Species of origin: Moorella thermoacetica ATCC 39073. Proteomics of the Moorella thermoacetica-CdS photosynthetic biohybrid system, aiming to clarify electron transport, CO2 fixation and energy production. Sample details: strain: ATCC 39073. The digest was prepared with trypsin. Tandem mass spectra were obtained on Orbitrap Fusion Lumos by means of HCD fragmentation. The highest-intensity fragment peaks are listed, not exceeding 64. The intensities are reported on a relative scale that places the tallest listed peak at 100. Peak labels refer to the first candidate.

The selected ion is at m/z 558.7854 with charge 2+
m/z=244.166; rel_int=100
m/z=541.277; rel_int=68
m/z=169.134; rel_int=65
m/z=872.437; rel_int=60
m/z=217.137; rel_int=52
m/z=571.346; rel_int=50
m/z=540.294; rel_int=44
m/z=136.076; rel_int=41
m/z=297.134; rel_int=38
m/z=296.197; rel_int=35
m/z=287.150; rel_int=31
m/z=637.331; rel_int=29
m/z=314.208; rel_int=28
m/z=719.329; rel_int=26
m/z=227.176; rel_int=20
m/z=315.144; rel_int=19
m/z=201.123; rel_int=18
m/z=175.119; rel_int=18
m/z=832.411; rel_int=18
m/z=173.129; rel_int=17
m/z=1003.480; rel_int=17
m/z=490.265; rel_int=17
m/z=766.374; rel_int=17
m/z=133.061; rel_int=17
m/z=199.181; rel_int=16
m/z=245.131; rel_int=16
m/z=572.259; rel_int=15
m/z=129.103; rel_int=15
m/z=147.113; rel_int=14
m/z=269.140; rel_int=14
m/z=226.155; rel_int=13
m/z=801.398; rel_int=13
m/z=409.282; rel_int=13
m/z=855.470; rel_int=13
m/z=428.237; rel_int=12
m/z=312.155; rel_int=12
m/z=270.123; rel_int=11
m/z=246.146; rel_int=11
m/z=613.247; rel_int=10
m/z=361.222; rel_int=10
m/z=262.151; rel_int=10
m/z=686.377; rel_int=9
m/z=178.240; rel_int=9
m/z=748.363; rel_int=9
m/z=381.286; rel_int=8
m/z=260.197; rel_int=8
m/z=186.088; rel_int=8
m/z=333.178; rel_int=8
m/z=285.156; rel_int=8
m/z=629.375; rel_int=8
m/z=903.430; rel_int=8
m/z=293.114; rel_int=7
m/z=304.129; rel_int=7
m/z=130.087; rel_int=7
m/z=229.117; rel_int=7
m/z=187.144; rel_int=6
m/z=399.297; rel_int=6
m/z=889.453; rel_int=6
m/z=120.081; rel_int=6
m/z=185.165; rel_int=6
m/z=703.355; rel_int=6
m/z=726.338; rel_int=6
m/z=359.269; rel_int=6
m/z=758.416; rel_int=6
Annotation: y8 = 872.437, a2 = 217.137, y5 = 571.346, y9 = 1003.480, b2 = 245.131, y1-H2O = 129.103, y1 = 147.113, y7 = 801.398, int. PDV = 312.155, y6 = 686.377, y2 = 260.197, y1-NH3 = 130.087, y3 = 359.269
Best hit: LMADDPDVLK
P(correct): 99%
Other candidates: none
Mods: none
Explained intensity: 23%
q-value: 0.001
Observed mass: 1115.556 Da
Specificity: one end was not made by the enzyme
Order taken from the database: P6-D7